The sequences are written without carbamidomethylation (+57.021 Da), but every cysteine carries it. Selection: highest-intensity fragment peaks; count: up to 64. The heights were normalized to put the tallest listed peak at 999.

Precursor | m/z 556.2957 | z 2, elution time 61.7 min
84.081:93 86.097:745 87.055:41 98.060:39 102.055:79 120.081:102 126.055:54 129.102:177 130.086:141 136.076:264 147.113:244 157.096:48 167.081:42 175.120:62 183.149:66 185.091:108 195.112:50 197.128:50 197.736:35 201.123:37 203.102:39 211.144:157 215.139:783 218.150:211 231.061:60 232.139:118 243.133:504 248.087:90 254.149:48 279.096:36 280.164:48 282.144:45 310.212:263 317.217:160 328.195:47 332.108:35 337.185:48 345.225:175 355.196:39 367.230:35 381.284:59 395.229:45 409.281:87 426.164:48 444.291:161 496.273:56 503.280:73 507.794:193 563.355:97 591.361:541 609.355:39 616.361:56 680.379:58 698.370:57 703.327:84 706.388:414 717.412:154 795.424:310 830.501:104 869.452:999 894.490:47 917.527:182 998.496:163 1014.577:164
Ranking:
- LEYDFVLGR, 0.99
Modifications: none; Formula: C52H78N12O15; Monoisotopic mass: 1110.5710 Da; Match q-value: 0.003; From protein: Uncharacterized protein (SMACR_00141, A0A8S8ZJ23); Residues: 313-321; Species: Sordaria macrospora; Order not fixed by the main ion series: none
Identified fragments: 869.452 (y7), 215.139 (a2), 86.097 (imm(L/I)), 591.361 (y5), 243.133 (b2), 706.388 (y6), 136.076 (imm(Y)), 345.225 (y3), 998.496 (y8), 444.291 (y4), 232.139 (y2), 120.081 (imm(F)), 102.055 (imm(E)), 175.120 (y1), 426.164 (internal-YDF), 328.195 (y3-NH3), 279.096 (internal-YD)

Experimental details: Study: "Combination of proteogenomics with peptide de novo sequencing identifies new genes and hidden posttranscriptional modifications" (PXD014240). The origin of the sample is Sordaria macrospora. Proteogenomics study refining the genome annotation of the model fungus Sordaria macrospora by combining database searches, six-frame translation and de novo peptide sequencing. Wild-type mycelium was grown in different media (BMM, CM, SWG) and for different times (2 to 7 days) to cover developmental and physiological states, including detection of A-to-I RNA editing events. Recorded for this sample: strain: R19027 (wild type); genotype: wild type; genome: PRJNA391581; material: mycelium; time: 7 days; medium: BMM liquid medium; method: trypsin digestion, pH 8. Digest: trypsin.